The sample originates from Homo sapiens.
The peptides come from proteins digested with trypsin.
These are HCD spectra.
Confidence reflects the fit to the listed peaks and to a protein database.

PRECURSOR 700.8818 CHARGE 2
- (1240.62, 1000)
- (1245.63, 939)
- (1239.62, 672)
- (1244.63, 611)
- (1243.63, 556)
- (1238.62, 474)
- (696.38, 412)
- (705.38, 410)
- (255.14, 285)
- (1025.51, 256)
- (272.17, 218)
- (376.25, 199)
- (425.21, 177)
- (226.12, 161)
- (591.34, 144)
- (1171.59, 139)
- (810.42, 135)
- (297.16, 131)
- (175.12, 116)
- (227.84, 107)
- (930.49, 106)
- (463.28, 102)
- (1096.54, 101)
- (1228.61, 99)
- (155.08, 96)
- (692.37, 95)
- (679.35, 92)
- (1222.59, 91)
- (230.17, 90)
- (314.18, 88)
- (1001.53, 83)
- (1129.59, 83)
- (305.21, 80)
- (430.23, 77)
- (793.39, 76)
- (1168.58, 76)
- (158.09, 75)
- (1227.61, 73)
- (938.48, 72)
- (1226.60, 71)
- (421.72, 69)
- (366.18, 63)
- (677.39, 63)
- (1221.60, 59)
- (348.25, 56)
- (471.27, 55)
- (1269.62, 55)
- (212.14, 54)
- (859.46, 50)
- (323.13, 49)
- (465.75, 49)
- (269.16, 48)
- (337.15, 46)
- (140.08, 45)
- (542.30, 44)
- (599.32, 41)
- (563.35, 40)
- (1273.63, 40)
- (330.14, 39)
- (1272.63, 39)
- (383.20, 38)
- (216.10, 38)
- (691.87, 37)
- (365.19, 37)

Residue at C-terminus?
That is arginine (R).

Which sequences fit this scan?
(tmtpro)-ASQNPGAAQPR
Estimated confidence: 99%

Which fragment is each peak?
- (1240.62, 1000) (unassigned)
- (1245.63, 939) (unassigned)
- (1239.62, 672) (unassigned)
- (1244.63, 611) (unassigned)
- (1243.63, 556) (unassigned)
- (1238.62, 474) (unassigned)
- (696.38, 412) (y7)
- (705.38, 410) (b4)
- (255.14, 285) (y2-NH3)
- (1025.51, 256) (y10)
- (272.17, 218) (y2)
- (376.25, 199) (b1)
- (425.21, 177) (int PGAAQ)
- (226.12, 161) (int PGA)
- (591.34, 144) (b3)
- (1171.59, 139) (unassigned)
- (810.42, 135) (y8)
- (297.16, 131) (int AQP)
- (175.12, 116) (y1)
- (227.84, 107) (unassigned)
- (930.49, 106) (b7)
- (463.28, 102) (b2)
- (1096.54, 101) (unassigned)
- (1228.61, 99) (unassigned)
- (155.08, 96) (unassigned)
- (692.37, 95) (precursor-NH3++)
- (679.35, 92) (y7-NH3)
- (1222.59, 91) (unassigned)
- (230.17, 90) (unassigned)
- (314.18, 88) (unassigned)
- (1001.53, 83) (b8)
- (1129.59, 83) (b9)
- (305.21, 80) (intact tag)
- (430.23, 77) (unassigned)
- (793.39, 76) (y8-NH3)
- (1168.58, 76) (unassigned)
- (158.09, 75) (y1-NH3)
- (1227.61, 73) (unassigned)
- (938.48, 72) (y9)
- (1226.60, 71) (unassigned)
- (421.72, 69) (unassigned)
- (366.18, 63) (unassigned)
- (677.39, 63) (a4)
- (1221.60, 59) (unassigned)
- (348.25, 56) (a1)
- (471.27, 55) (y4)
- (1269.62, 55) (unassigned)
- (212.14, 54) (unassigned)
- (859.46, 50) (b6)
- (323.13, 49) (unassigned)
- (465.75, 49) (unassigned)
- (269.16, 48) (unassigned)
- (337.15, 46) (unassigned)
- (140.08, 45) (unassigned)
- (542.30, 44) (y5)
- (599.32, 41) (y6)
- (563.35, 40) (a3)
- (1273.63, 40) (unassigned)
- (330.14, 39) (int SQN)
- (1272.63, 39) (unassigned)
- (383.20, 38) (y3-NH3)
- (216.10, 38) (unassigned)
- (691.87, 37) (precursor-H2O++)
- (365.19, 37) (unassigned)

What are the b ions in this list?
b1, b2, b3, b4, b6, b7, b8 and b9.

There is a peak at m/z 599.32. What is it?
m/z 599.32 is labelled y6, which refers to the last 6 residues (GAAQPR), charge 1+.

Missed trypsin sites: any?
The peptide contains none.

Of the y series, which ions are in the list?
y1, y2, y4, y5, y6, y7, y8, y9 and y10.